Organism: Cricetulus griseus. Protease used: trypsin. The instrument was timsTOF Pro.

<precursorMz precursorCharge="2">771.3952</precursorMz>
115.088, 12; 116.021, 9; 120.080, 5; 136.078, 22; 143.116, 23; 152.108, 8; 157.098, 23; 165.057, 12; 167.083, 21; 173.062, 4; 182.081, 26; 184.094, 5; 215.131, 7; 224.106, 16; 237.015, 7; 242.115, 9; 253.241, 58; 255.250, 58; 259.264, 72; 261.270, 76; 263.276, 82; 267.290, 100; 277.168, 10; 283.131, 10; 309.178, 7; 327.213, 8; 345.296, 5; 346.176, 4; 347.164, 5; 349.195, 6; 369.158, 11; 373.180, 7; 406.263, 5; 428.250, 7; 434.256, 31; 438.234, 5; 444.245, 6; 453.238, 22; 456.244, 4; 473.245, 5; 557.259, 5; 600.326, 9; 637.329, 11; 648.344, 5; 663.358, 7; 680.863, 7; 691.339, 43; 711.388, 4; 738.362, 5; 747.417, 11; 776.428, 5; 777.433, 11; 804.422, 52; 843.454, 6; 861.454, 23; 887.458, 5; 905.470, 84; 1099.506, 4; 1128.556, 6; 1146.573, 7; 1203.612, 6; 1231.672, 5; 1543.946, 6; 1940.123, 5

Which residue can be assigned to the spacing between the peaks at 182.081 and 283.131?
Gap: 101.050 | Match: threonine (T) | Residue mass: 101.048

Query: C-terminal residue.
Tyrosine, i.e. Y.

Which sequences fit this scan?
1) (tmtpro)-EPC(cam)ITPSGITY: 0.99

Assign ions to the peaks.
136.078 [immonium Y] | 182.081 [y1] | 242.115 [int PSG] | 283.131 [y2] | 406.263 [a1] | 434.256 [b1] | 453.238 [y4] | 456.244 [int PSGIT] | 691.339 [b3] | 738.362 [y7] | 776.428 [a4] | 804.422 [b4] | 887.458 [b5-18] | 905.470 [b5] | 1128.556 [b8-18] | 1146.573 [b8]

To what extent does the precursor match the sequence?
Error in ppm: -0.6 (calculated m/z 771.3957).

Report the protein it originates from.
E3 ubiquitin-protein ligase CHIP (A0A8C2MRQ3), residues 242 to 252; it is shared, with other genes numbering 1.

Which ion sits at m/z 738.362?
The peak at m/z 738.362 comes from y7, that is, the last 7 residues (TPSGITY), charge 1+.

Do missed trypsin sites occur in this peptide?
No missed sites.